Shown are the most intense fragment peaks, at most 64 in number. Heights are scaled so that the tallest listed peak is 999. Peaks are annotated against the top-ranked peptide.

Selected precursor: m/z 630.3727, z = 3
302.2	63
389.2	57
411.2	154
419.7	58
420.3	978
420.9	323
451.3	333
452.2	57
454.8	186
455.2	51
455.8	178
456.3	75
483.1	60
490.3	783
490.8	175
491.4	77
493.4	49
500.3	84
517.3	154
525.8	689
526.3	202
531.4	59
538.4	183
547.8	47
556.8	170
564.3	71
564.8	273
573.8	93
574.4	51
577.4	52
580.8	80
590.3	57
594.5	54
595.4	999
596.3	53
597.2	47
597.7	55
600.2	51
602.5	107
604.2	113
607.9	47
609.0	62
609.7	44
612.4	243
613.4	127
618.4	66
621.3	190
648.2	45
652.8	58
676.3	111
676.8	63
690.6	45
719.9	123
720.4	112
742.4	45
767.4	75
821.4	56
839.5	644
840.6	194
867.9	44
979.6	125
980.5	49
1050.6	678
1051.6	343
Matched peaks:
y3 595.4
y5²⁺ 420.3
b6²⁺ 490.3
b7²⁺ 525.8
b7 1050.6
y5 839.5
b7 iso1 1051.6
y1 451.3
y5 iso1 840.6
b5²⁺ 454.8
y2 538.4
b2 517.3
b6 979.6
b11²⁺ 719.9
b10²⁺ 676.3
y1 iso1 452.2
y3 iso1 596.3
y3-H2O 577.4
b8²⁺ 574.4
b6 iso1 980.5
y8²⁺ 547.8
y4 742.4
Best match: (+304.21)-VLDYLAAPFGSK(+304.21)
How sure: high
Modifications: a TMTpro tag on the N-terminus and a TMTpro tag on K12
Elemental formula: C77[13C]14H143N15[15N]4O23
Monoisotopic mass: 1888.0955 Da
Explained intensity: 63%
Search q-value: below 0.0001
Source protein: Uncharacterized protein (KY5_7411, A0A291QL43)
Species: Streptomyces formicae
Measured neutral mass: 1888.096 Da

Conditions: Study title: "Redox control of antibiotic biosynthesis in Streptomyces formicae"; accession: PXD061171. Species of origin: Streptomyces formicae. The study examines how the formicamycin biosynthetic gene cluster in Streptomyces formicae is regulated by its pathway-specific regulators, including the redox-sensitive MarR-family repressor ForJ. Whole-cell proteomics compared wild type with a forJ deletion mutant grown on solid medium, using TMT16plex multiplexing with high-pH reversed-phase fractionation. Digest: trypsin. Instrument = Orbitrap Eclipse; fragmentation = CID. The fragment scans are low resolution (about ±0.5 m/z).